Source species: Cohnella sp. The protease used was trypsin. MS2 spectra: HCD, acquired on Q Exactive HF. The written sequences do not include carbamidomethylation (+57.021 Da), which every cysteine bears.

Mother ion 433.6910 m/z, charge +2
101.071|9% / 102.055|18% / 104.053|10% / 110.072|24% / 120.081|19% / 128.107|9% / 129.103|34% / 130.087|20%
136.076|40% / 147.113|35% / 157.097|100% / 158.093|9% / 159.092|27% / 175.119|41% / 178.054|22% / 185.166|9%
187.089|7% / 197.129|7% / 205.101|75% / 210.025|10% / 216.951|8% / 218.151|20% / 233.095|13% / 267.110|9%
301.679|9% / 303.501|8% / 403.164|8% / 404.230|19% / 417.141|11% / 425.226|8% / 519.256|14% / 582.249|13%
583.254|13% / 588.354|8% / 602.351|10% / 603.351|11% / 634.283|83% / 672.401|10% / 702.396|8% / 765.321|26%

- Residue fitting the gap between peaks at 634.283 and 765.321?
  Gap: 131.038 | Match: methionine (M) | Residue mass: 131.040

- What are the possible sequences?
  TMDDWAK
Match probability: 0.99

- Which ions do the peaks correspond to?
  104.05 → Imm-M
129.10 → y1-H2O
130.09 → y1-NH3
147.11 → y1
159.09 → Imm-W
205.10 → a2
218.15 → y2
233.10 → b2
404.23 → y3
417.14 → DDW internal
519.26 → y4
634.28 → y5
765.32 → y6

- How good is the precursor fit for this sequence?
  Calculated m/z 433.6893 implies an error of +4.0 ppm.